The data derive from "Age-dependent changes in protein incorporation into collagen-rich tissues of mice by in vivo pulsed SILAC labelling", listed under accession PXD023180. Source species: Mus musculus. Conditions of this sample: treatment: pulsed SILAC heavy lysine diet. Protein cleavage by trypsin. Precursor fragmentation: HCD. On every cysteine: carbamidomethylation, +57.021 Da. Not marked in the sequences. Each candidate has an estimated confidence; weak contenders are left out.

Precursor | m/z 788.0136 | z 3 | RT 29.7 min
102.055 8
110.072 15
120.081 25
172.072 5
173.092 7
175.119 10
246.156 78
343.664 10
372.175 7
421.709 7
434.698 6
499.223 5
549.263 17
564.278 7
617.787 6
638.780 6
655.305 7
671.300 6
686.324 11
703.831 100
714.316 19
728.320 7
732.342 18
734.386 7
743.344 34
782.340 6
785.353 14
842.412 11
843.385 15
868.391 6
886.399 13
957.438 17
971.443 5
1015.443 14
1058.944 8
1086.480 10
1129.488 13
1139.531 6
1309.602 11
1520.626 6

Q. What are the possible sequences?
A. REQAGGDATENFEDVGHSTDAR (0.99)

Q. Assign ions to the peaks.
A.
175.119	y(1)
246.156	y(2)
549.263	y(5)
686.324	y(6)
343.664	y(6)^2
743.344	y(7)
372.175	y(7)^2
842.412	y(8)
421.709	y(8)^2
957.438	y(9)
1086.480	y(10)
714.316	b(7)
785.353	b(8)
886.399	b(9)
1015.443	b(10)
1129.488	b(11)
638.780	b(12)^2
1520.626	b(14)
1058.944	b(20)^2
868.391	b(9)-H2O
434.698	b(9)-H2O^2
499.223	b(10)-H2O^2
782.340	parent-NH3^3
173.092	int(AT)
102.055	Imm-E
110.072	Imm-H
120.081	Imm-F

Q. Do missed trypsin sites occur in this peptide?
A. missed=1; after R1.

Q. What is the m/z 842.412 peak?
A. For m/z 842.412, the assignment is y(8): the last 8 residues (VGHSTDAR), charge 1+.

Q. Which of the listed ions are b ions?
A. b7, b8, b9, b10, b11, b12, b14 and b20.